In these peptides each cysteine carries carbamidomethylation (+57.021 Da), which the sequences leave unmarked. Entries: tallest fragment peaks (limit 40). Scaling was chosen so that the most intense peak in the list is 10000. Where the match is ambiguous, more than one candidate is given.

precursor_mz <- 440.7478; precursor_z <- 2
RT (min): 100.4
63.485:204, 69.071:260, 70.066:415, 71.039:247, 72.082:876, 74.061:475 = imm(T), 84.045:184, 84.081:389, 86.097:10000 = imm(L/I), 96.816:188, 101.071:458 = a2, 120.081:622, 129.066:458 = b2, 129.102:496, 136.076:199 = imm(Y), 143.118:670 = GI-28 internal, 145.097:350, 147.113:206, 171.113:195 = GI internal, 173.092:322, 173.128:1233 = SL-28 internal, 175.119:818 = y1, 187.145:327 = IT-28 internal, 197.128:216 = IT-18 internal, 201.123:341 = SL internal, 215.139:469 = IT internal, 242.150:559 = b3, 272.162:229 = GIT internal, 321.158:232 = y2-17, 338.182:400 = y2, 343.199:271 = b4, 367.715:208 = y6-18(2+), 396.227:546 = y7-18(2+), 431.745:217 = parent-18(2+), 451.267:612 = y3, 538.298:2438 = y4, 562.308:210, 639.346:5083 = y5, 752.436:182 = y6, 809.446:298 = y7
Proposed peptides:
#1 AGITSLYR | confident, 99%
Modified residues: none
Error: -0.4 ppm
Matched intensity: 85%
Cleavages seen: 7 of 7
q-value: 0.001
Measured neutral mass: 879.481 Da
Termini: one end was not made by the enzyme
Order not fixed by the main ion series: none

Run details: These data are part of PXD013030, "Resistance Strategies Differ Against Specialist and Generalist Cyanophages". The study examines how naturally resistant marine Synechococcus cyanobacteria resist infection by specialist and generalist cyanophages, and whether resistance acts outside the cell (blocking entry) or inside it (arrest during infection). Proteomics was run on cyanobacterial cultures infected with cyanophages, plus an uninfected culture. Conditions of this sample: organism: Synechococcus; treatment: uninfected. Digestion was done with trypsin. Acquisition: HCD on Q Exactive.